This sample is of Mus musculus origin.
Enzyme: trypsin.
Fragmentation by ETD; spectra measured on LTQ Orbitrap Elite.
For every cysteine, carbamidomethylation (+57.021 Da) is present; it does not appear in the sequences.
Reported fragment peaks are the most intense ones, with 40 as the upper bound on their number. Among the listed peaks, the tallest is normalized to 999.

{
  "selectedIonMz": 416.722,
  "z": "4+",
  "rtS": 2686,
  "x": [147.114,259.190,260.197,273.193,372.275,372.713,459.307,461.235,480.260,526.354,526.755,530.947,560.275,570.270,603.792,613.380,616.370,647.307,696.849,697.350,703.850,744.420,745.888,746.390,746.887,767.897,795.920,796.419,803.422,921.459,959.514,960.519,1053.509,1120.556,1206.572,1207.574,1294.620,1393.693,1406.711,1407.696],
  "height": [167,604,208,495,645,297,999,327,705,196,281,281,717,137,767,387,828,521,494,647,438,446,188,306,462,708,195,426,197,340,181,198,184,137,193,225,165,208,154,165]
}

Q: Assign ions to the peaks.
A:
147.114,y1
259.190,z2
372.275,z3
459.307,z4
921.459,z8
461.235,z8^2
526.755,z9^2
570.270,z10^2
696.849,z12^2
795.920,z14^2
530.947,z14^3
273.193,c3
613.380,c6
744.420,c7
372.713,c7^2
959.514,c9
480.260,c9^2
560.275,c10^2
1206.572,c11
603.792,c11^2
647.307,c12^2
703.850,c13^2
767.897,c14^2
260.197,z2+1
1053.509,z9+1
1393.693,z12+1
697.350,z12^2 M+1
960.519,c9 M+1
1207.574,c11 M+1

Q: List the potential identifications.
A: GVVRPSMSQCSSLKK
How sure: very high

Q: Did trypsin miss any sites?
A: Yes, 1: after K14.

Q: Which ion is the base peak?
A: The annotation at m/z 459.307 is z4, which stands for the last 4 residues (SLKK), charge 1+.